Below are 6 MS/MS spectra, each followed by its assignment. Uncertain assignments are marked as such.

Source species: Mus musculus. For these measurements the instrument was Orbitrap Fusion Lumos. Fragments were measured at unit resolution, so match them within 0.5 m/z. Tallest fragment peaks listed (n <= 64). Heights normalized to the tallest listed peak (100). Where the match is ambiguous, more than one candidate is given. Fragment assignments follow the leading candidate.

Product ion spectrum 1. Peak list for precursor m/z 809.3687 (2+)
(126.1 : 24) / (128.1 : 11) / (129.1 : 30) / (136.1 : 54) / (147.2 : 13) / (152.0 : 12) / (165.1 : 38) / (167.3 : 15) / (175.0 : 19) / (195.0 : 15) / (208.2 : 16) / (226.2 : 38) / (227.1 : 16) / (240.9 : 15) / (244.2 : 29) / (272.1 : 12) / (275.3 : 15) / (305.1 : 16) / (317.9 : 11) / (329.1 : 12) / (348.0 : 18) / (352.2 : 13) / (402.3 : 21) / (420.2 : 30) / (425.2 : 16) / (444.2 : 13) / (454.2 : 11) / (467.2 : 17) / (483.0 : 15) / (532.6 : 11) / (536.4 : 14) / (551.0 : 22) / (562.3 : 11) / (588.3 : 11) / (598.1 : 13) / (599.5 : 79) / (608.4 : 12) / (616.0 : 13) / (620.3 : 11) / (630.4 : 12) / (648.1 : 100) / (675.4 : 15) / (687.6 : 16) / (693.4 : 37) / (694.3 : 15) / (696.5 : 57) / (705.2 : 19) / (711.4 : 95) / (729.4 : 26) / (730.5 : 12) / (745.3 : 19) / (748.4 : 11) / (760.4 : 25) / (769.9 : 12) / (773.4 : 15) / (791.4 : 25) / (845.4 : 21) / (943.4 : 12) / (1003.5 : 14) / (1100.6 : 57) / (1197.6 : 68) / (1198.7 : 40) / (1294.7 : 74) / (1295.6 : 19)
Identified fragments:
y1 +R	175.0
y9	943.4
b2 +KP	226.2
b6	588.3
b7 +S	675.4
y8-H3PO4	748.4
y9-H3PO4	845.4
y11-H3PO4	1003.5
y13-H3PO4	1197.6
y14-H3PO4	1294.7
y14-H3PO4++	648.1
y15-H3PO4++	696.5
b2-H2O	208.2
b3-H2O	305.1
b4-H2O or y4-H2O	402.3
y4 or b4	420.2
b12-H3PO4++ or y12-H3PO4++	551.0
y12-H3PO4 or b12-H3PO4	1100.6
prec-H3PO4++	760.4
Suggested sequence: KPPPPASPGSS(ph)DSSAR
How sure: speculative, 30%
Alternatives: KPPPPASPGSSDS(ph)SAR (speculative, 25%); KPPPPASPGSSDSS(ph)AR (speculative, 25%); KPPPPASPGS(ph)SDSSAR (speculative, 15%)
Source protein: Microtubule-associated protein 1S (Map1s, Q8C052) | Species: Mus musculus | Neutral mass: 1616.723 Da

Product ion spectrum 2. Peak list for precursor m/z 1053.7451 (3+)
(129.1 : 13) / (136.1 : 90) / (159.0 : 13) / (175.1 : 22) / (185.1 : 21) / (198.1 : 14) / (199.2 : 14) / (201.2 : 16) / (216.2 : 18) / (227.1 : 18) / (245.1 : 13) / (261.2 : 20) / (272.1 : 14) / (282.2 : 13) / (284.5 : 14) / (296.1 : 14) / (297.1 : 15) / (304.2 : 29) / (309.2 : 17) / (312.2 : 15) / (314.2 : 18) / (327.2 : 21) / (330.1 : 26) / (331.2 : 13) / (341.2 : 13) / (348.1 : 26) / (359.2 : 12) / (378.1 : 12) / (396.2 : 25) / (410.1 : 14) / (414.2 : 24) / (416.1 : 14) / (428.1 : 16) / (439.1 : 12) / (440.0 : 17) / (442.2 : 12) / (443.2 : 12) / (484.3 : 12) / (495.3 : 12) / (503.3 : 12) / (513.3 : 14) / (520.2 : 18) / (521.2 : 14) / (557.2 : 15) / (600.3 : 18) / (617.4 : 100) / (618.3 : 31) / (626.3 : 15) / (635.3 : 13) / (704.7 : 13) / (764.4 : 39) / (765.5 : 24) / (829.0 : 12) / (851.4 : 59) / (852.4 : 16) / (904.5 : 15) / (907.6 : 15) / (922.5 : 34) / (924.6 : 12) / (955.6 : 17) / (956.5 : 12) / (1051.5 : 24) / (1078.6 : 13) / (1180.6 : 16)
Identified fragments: none
Suggested sequence: no confident match
Neutral mass: 3158.213 Da

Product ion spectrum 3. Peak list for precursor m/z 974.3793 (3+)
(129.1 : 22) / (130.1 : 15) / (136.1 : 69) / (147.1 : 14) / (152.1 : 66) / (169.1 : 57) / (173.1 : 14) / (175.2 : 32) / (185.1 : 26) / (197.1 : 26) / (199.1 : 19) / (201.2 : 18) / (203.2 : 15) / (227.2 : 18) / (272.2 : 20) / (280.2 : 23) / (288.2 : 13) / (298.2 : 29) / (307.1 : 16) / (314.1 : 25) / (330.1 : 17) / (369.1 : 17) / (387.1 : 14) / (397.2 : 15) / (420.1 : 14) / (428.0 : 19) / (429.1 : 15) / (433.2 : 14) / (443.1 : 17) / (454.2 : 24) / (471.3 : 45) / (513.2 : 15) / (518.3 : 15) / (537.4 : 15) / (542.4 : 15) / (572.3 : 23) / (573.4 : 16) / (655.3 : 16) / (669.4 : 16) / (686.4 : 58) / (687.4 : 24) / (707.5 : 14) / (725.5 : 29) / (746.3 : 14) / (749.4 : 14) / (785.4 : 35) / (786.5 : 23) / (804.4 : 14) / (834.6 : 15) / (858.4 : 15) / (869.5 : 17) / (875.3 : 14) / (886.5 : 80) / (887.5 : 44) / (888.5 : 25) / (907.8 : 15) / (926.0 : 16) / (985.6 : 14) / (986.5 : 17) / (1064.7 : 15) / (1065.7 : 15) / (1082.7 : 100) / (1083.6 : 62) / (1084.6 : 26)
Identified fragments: none
Suggested sequence: no reliable match
Neutral mass: 2920.116 Da

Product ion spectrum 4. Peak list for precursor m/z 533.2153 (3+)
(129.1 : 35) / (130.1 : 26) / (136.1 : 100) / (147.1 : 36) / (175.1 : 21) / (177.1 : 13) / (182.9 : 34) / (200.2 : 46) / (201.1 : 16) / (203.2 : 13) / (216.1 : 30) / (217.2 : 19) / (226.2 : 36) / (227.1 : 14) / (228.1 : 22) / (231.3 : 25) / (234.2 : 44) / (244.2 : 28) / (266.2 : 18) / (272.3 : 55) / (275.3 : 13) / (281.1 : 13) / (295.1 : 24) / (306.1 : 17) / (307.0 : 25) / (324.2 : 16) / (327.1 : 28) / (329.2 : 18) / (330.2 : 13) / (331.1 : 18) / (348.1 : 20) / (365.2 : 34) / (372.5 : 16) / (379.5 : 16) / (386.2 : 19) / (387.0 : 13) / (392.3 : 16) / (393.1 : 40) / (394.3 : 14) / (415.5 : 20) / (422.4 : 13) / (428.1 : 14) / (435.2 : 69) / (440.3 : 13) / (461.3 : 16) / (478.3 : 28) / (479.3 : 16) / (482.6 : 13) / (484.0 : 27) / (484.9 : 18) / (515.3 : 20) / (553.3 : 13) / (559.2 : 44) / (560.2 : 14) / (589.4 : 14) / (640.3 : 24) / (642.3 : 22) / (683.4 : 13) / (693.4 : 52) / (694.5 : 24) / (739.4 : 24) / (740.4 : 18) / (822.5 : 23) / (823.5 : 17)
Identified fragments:
y1 +K	147.1
y2 +S	234.2
y3 +M	365.2
y4 +L	478.3
y6 +SQ	693.4
y7 +E	822.5
y1-H2O	129.1
y4-NH3	461.3
b2-H3PO4	226.2
b3-H3PO4	393.1
b3-H3PO4 isotope	394.3
y6 isotope	694.5
Suggested sequence: S(ph)RS(ph)PSTESQLMSK
How sure: tentative, 50%
Alternatives: SRSPS(ph)T(ph)ESQLMSK (speculative, 15%); SRS(ph)PS(ph)TESQLMSK (speculative, 10%); SRSPST(ph)ES(ph)QLMSK (speculative, 10%)
Source protein: Beta-adducin (Add2, Q9QYB8) | Species: Mus musculus | Neutral mass: 1596.624 Da

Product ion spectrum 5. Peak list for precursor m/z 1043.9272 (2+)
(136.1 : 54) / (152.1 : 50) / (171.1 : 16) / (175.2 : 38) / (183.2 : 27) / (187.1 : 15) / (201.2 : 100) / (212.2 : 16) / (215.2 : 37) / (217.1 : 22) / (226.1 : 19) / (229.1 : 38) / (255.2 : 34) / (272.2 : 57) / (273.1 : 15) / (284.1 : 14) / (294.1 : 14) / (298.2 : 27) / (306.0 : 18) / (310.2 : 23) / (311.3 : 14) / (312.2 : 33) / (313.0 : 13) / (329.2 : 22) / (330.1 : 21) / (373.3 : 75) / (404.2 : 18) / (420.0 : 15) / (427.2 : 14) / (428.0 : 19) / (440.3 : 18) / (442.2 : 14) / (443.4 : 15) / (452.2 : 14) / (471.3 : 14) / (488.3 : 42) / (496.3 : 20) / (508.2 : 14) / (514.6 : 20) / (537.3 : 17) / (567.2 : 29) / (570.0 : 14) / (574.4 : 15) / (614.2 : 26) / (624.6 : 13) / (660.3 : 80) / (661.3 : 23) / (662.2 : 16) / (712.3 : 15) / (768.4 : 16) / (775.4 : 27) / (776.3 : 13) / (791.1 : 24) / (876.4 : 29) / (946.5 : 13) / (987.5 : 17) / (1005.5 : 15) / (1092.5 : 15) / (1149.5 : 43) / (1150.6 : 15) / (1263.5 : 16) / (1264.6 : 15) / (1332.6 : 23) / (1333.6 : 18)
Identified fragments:
y1 +R	175.2
y2 +P	272.2
y3 +T	373.3
y4 +D	488.3
y6 +GD	660.3
y7 +D	775.4
y8 +T	876.4
y9 +E	1005.5
y10 +S	1092.5
y11 +G	1149.5
y12 +N	1263.5
b2 +EV	229.1
b4 +VD	443.4
y2-NH3	255.2
y4-NH3	471.3
b3-H2O	310.2
a2	201.2
y6 isotope	661.3
y7 isotope	776.3
y11 isotope	1150.6
y12 isotope	1264.6
Suggested sequence: EVVDT(ph)LSNGSETDGDDTPR
How sure: fair, 65%
Alternatives: EVVDTLS(ph)NGSETDGDDTPR (speculative, 35%)
Source protein: Trafficking protein particle complex subunit 12 (Trappc12, Q8K2L8) | Species: Mus musculus | Neutral mass: 2085.840 Da

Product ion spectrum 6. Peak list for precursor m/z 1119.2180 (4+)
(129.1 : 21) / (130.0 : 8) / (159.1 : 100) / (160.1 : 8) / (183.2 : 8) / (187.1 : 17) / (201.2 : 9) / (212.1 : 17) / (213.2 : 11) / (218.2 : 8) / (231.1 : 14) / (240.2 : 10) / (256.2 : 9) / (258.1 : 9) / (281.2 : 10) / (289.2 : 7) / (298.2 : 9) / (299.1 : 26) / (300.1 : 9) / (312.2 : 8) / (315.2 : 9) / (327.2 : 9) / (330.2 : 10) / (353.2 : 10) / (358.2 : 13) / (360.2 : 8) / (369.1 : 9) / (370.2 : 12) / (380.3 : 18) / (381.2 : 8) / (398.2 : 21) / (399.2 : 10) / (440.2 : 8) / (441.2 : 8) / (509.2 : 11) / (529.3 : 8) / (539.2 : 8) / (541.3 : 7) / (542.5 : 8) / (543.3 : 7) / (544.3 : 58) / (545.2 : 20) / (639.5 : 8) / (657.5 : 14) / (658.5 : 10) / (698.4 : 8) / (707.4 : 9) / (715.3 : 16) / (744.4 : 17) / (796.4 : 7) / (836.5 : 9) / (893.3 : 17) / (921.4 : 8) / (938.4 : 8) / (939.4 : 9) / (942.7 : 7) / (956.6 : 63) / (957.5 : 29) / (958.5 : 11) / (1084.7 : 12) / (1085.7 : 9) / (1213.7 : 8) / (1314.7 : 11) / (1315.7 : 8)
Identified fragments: none
Suggested sequence: not identified
Neutral mass: 4472.843 Da